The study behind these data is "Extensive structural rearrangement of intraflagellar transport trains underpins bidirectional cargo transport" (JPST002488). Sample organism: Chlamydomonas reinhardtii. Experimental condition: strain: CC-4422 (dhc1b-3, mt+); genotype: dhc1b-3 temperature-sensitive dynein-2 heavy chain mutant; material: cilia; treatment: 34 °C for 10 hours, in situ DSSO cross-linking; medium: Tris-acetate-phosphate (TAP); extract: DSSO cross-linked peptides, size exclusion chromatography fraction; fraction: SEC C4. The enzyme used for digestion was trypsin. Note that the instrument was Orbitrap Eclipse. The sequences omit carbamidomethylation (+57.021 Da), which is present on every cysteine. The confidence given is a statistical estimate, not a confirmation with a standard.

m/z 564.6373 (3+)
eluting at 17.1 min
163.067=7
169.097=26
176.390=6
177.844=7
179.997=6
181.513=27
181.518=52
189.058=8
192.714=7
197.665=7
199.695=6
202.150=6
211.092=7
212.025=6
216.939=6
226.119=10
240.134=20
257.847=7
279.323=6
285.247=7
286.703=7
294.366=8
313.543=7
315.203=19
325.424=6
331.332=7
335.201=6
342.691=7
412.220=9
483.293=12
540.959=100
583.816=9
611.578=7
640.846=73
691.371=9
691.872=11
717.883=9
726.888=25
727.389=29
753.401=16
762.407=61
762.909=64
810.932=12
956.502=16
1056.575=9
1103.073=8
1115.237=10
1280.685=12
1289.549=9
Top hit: APAATPQVTKDEPAPAK
Probability correct: 99%
Molecular formula: C74H122N20O25 | Monoisotopic mass: 1690.8890 Da | Error: +0.6 ppm | Bond coverage: 8 of 16 | Protein match: HTH La-type RNA-binding domain-containing protein (CHLRE_10g441200v5, A0A2K3DAI3) | Taxon: Chlamydomonas reinhardtii | Neutral mass: 1690.890 Da
Fragment assignments:
169.097  b2
226.119  int PQ
240.134  b3
315.203  y3
412.220  b5
483.293  y5
540.959  y16+++
640.846  y12++
691.371  y13++
691.872  y13++ 13C
717.883  y14-H2O++
726.888  y14++
727.389  y14++ 13C
753.401  y15-H2O++
762.407  y15++
762.909  y15++ 13C
810.932  y16++
956.502  y9
1280.685  y12